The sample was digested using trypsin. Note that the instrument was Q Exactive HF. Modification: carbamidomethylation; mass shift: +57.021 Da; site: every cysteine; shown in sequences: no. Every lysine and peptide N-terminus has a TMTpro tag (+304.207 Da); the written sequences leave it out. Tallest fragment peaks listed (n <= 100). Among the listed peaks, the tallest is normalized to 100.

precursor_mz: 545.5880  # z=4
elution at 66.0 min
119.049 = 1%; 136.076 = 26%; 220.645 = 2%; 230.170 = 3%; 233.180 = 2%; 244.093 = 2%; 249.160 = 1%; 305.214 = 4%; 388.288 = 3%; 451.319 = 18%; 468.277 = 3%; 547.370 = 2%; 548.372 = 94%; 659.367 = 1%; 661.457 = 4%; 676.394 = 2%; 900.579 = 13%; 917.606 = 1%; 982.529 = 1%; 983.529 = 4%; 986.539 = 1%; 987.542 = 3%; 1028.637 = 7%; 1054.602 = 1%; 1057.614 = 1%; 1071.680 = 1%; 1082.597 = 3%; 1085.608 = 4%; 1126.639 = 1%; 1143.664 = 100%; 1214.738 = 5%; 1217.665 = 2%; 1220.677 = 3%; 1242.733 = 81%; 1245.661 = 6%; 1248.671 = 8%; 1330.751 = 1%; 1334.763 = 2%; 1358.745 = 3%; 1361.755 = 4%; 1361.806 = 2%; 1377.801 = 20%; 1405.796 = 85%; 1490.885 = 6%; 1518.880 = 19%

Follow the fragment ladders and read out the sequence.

The precursor's neutral mass is 2178.323 Da, given m/z 545.5880 and charge 4+.

y ladder (C-terminus first), start = water + proton (19.018):
y1 451.319: +432.301 = K(+304.21)
y2 548.372: +97.053 = P
y3 661.457: +113.085 = L/I
Remaining mass between the last y ion and MH+: 1517.87 = a stretch that the mass alone does not identify

Take a proton (1.007) as the start and read the b series from the N-terminus:
b1 468.277: +467.270 = Y with the terminal +304.21
b2 900.579: +432.302 = K(+304.21)
b3 1028.637: +128.058 = Q
b4 1143.664: +115.027 = D
b5 1242.733: +99.069 = V
b6 1405.796: +163.063 = Y
b7 1518.880: +113.084 = L/I
From the last b ion up to MH+ less water: 642.44 = a stretch that the mass alone does not identify

Answer: the peptide is YKQDVYLLPK, with calculated mass 2178.323 Da. Telling L from I takes more than these masses.

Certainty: near certain, 99%
Assigned peaks:
b4: 1143.664
y2: 548.372
b6: 1405.796
b5: 1242.733
imm(Y): 136.076
a6: 1377.801
b7: 1518.880
y1: 451.319
b2: 900.579
b3: 1028.637
a7: 1490.885
a5: 1214.738
y3: 661.457
intact tag: 305.214
b1: 468.277
int(KQD): 676.394
int(QD): 244.093
b4-NH3: 1126.639